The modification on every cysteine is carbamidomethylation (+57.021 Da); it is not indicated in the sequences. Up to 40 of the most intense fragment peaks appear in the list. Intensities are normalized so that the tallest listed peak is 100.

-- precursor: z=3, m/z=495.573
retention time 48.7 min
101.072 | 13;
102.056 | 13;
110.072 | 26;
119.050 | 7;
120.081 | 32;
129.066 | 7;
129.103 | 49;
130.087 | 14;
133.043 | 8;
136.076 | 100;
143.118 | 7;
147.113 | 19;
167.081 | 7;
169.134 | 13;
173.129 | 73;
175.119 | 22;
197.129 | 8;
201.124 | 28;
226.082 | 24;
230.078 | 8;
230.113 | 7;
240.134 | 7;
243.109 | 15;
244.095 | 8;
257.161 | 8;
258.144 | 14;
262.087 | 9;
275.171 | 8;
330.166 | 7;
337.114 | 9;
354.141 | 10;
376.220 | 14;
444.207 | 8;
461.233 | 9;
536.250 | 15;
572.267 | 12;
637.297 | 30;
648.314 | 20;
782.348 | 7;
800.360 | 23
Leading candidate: SLENQLYTCTQK [99%]
Calculated mass: 1483.6977 Da
Share of listed intensity explained: 73%
From protein: TRAF3-interacting JNK-activating modulator (TRAF3IP3, Q9Y228)
Species: Homo sapiens
Precursor neutral mass: 1483.697 Da
Matched peaks:
- y(1), 147.113
- y(2), 275.171
- y(3), 376.220
- y(4), 536.250
- y(5), 637.297
- y(6), 800.360
- b(2), 201.124
- b(3), 330.166
- b(4), 444.207
- b(5), 572.267
- y(1)-H2O, 129.103
- y(1)-NH3, 130.087
- y(2)-H2O, 257.161
- y(2)-NH3, 258.144
- y(6)-H2O, 782.348
- a(2), 173.129
- int. EN-H2O, 226.082
- int. TQ, 230.113
- int. NQ, 243.109
- int. EN, 244.095
- int. TC, 262.087
- imm Q, 101.072
- imm E, 102.056
- imm C(cam), 133.043
- imm Y, 136.076

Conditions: Taxon: Homo sapiens. Experimental condition: material: peripheral blood mononuclear cells; treatment: untreated control; extract: nuclear proteins; method: Q Exactive LC-MS/MS. Protease: trypsin. Fragmented by HCD.